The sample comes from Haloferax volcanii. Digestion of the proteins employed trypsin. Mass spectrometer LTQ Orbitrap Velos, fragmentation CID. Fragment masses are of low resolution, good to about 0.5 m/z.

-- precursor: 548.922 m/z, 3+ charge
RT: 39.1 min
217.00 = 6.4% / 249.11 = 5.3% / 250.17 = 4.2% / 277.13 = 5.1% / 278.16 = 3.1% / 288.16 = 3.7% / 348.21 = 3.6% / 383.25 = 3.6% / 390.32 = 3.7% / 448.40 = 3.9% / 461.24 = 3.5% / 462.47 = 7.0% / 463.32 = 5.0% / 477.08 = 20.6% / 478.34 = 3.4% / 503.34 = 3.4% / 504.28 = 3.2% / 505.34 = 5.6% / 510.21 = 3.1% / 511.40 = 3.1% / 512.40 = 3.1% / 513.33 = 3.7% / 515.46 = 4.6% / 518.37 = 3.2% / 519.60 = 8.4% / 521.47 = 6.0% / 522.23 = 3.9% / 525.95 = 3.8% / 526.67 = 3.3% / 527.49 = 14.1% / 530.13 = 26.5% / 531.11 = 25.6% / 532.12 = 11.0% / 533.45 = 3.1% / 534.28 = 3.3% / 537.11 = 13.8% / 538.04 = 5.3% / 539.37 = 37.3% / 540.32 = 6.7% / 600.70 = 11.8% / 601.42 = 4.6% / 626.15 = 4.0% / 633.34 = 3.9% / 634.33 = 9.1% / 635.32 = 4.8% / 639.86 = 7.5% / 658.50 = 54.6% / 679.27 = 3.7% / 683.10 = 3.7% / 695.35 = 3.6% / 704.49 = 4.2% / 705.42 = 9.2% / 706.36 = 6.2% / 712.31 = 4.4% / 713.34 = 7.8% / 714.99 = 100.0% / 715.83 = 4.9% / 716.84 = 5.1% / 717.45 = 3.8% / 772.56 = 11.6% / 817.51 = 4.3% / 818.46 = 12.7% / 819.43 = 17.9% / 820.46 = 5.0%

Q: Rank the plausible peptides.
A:
  TDIDM[Oxidation]EALHGEELR | 99%

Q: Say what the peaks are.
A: 217.00 -> b2+; 288.16 -> y2+; 477.08 -> y12+++; 527.49 -> y9++; 600.70 -> y10++; 658.50 -> y11++; 714.99 -> y12++; 772.56 -> y13++

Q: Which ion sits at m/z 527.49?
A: Ion y9++ is the peak at m/z 527.49: the last 9 residues (EALHGEELR), charge 2+.

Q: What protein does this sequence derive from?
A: Uracil-DNA glycosylase (JK351_10680, A0A8T5CZA8), residues 141 to 154; number of other genes with the same peptide: 1.

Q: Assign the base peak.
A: Ion: y12++. m/z: 714.99. Corresponds to the last 12 residues (IDMEALHGEELR), charge 2+.

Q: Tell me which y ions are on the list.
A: y2, y9, y10, y11, y12 and y13.